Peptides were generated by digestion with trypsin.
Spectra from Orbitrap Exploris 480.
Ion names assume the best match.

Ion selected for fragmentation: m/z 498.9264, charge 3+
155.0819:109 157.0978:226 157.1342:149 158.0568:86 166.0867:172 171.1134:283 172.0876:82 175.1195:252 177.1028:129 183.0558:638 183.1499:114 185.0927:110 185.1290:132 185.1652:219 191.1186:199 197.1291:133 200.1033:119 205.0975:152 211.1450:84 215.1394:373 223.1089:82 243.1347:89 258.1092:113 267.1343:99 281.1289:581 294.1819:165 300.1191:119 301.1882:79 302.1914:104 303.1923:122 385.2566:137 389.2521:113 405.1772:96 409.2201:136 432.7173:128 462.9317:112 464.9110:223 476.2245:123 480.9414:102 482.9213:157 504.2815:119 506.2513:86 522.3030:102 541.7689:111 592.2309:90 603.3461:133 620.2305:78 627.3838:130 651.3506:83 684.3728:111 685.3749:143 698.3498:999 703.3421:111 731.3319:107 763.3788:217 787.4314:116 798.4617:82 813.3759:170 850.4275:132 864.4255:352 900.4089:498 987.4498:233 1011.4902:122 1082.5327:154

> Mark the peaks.
389.2521 y3 +NKK, 504.2815 y4 +D, 603.3461 y5 +V, 763.3788 y6 +C[Carbamidomethyl], 864.4255 y7 +T, 432.7173 y7^2, 1011.4902 y8 +F, 506.2513 y8^2, 1082.5327 y9 +A, 541.7689 y9^2, 171.1134 b2 +GL

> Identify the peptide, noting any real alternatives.
  GLEIAFTC[Carbamidomethyl]VDNKK - 0.99

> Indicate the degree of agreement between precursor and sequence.
The calculated m/z comes out at 498.9255, for an error of +1.7 ppm.

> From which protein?
Chalcone-flavonone isomerase family protein (CHLRE_01g007600v5, A0A2K3E5A4), residues 198 to 210.

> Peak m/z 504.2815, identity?
m/z 504.2815 represents y4, namely the last 4 residues (DNKK), charge 1+.